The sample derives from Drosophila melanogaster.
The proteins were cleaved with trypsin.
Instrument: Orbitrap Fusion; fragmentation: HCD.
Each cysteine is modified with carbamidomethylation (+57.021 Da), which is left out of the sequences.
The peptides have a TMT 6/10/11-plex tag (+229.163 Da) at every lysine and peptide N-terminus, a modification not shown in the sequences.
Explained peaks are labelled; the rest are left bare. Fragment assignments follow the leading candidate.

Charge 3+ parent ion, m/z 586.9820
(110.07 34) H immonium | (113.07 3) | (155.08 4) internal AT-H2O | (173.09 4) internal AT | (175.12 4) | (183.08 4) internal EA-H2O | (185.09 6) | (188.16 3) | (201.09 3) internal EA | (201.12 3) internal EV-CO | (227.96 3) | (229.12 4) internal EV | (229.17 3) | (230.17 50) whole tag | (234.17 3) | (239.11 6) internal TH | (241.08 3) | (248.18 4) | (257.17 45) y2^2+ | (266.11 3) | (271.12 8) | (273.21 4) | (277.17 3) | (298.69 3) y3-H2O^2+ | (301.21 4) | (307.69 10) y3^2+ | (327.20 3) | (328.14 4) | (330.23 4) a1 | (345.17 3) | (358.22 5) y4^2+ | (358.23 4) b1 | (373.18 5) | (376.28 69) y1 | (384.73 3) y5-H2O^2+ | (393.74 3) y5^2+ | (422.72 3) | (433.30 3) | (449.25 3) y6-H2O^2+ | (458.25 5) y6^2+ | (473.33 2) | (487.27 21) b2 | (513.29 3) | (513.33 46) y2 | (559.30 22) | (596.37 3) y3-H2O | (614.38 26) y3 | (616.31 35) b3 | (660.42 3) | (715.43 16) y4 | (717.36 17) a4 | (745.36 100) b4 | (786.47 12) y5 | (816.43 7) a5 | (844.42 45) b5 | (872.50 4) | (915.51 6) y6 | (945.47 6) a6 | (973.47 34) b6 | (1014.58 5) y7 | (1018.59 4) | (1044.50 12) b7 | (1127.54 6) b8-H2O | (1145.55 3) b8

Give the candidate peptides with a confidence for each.
QEEEVEATTHK
Confidence: confident

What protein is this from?
Cell division control protein (cdc6, Q06K04), residues 172 to 182.

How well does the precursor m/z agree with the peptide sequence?
Theory gives m/z 586.9807; the error is then +2.3 ppm.

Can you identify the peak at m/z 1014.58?
The m/z 1014.58 peak is y7, meaning the last 7 residues (VEATTHK), charge 1+.

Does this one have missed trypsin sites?
No missed cleavages.